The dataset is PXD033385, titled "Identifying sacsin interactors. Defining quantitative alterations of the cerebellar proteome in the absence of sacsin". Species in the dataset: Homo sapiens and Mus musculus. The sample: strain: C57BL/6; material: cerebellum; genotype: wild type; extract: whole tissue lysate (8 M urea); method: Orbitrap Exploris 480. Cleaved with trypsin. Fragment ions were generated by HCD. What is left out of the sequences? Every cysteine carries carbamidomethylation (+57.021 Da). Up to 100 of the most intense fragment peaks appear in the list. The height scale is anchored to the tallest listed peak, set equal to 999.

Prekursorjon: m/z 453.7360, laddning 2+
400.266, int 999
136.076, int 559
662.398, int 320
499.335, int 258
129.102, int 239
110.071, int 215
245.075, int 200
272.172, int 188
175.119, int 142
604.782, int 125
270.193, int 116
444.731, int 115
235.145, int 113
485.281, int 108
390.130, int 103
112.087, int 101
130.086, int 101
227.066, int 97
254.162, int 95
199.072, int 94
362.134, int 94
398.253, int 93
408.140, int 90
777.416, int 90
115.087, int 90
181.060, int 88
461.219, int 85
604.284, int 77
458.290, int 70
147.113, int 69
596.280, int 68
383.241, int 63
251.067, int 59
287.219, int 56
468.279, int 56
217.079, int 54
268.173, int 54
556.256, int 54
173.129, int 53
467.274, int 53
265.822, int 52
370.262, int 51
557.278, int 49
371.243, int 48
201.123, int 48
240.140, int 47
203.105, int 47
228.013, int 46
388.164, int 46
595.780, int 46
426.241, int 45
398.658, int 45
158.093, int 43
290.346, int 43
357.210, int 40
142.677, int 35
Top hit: EDYVPRK - confident
Formula: C40H63N11O13; Matched intensity: 54%; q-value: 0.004; Cleavage: one end was not made by the enzyme; Stretches of unproven order: E1-D2, P5-R6
Annotation:
y3+ 400.266
imm Y 136.076
y5+ 662.398
y4+ 499.335
y1-H2O+ 129.102
b2+ 245.075
prec-H2O++ 444.731
b3-H2O+ 390.130
imm R-NH3 112.087
y1-NH3+ 130.086
b2-H2O+ 227.066
int PR 254.162
b3+ 408.140
y1+ 147.113
y3-NH3+ 383.241
a2+ 217.079